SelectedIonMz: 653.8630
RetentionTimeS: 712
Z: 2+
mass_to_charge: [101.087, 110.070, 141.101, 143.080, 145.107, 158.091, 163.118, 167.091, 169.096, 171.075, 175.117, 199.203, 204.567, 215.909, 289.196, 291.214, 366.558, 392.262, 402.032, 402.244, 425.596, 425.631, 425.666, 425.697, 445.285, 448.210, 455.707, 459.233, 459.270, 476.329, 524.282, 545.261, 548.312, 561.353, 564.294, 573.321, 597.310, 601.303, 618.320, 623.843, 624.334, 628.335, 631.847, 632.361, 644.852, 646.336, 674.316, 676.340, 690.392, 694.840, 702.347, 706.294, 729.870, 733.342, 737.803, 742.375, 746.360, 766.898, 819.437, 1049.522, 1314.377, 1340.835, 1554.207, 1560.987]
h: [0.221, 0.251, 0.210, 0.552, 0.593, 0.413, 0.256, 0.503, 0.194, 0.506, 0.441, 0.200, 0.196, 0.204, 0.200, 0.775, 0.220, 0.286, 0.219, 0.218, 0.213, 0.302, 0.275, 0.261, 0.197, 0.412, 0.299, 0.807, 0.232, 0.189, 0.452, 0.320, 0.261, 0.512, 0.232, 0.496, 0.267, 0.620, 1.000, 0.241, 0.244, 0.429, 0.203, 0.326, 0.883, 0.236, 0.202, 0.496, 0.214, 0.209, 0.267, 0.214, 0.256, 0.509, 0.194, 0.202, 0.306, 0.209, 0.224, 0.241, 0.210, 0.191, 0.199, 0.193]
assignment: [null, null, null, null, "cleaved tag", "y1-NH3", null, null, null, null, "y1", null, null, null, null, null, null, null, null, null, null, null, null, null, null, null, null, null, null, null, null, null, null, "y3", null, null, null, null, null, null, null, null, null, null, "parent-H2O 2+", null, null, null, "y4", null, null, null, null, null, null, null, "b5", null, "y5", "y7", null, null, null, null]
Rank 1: [iTRAQ4plex]-LTEEEK[iTRAQ4plex]NR
Estimated confidence: 98%
Mods: an iTRAQ 4-plex tag on the N-terminus and an iTRAQ 4-plex tag on K6
Elemental formula: C49[13C]6H95N15[15N]2O19
Calculated mass: 1305.7132 Da
Intensity explained: 18%
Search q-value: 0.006
Protein's organism: Bos taurus
Measured neutral mass: 1305.711 Da

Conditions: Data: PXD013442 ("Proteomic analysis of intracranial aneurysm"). The sample was sourced from Homo sapiens. Experimental condition: material: brain vessel tissue; groups in itraq mix: control and three intracranial aneurysm subgroups (pooled). Cleavage enzyme: trypsin. The instrument in this experiment was LTQ Orbitrap; ions were fragmented by HCD.